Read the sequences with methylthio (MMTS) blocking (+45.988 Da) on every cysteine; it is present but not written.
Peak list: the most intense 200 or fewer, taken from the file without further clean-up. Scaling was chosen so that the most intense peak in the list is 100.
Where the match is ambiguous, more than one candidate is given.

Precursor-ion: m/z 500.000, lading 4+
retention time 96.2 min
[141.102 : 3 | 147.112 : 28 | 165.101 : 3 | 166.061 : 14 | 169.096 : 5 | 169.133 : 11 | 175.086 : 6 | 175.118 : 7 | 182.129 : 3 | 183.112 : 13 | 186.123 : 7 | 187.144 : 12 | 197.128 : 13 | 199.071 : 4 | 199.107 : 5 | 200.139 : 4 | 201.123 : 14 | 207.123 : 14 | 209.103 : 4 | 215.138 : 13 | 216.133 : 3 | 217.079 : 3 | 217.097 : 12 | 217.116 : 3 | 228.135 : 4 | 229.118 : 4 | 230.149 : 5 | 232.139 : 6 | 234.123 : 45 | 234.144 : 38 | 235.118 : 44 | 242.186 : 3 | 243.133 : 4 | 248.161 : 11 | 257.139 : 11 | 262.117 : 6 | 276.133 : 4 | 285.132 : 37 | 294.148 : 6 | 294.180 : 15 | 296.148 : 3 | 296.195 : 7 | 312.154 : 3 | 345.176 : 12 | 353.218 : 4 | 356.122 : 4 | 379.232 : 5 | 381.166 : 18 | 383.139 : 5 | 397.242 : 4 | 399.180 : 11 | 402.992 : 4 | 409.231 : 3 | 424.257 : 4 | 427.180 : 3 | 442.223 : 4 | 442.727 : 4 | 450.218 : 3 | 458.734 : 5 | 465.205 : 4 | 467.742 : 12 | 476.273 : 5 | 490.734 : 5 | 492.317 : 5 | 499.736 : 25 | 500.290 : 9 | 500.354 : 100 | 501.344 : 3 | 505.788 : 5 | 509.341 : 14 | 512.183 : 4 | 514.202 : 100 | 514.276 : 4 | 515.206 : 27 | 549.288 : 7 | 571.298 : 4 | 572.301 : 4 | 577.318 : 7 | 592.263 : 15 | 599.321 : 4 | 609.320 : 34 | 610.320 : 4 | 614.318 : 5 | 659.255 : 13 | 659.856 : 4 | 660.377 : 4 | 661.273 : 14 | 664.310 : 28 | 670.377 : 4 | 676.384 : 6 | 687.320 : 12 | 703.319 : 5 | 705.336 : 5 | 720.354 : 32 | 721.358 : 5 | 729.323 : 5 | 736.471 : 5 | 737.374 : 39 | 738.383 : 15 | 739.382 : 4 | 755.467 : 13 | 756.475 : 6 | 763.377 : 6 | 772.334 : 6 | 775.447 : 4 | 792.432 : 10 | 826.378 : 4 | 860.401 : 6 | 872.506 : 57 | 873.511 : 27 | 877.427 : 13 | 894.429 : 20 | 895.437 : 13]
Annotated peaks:
- y1, 147.112
- y2-H2O, 216.133
- y2-NH3, 217.116
- y2, 234.144
- a2, 257.139
- b2, 285.132
- internal-PVV, 296.195
- y3-H2O, 345.176
- y7-H2O 2+, 379.232
- b3-H2O, 381.166
- internal-PVVT, 397.242
- b3, 399.180
- internal-ETPH, 465.205
- y4, 476.273
- b4, 514.202
- b4 iso1, 515.206
- y5, 577.318
- y12-H2O 2+, 659.856
- b5, 661.273
- y6, 676.384
- y7, 775.447
- y8, 872.506
- y8 iso1, 873.511
Likeliest peptide: HFNDFETPHPVVTIESK
Confidence: near certain, 99%
PTMs: none
Elemental formula: C91H133N23O28
Monoisotopic mass: 1995.9690 Da
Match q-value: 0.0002
Source protein: Low-affinity Fe(2+) transport protein (FET4, P40988)
Position in protein: 324-340
Taxon: Saccharomyces cerevisiae
Neutral mass: 1995.971 Da
Residues the ladder does not order: H1-F2, E6-H9, I14-E15

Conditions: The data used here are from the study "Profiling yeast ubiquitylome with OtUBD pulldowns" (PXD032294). Species: Saccharomyces cerevisiae. Sample conditions: material: whole cell lysate, affinity pulldown eluate; medium: YPD; time: mid-exponential phase. The peptides result from digestion with trypsin. The instrument in this experiment was Q Exactive.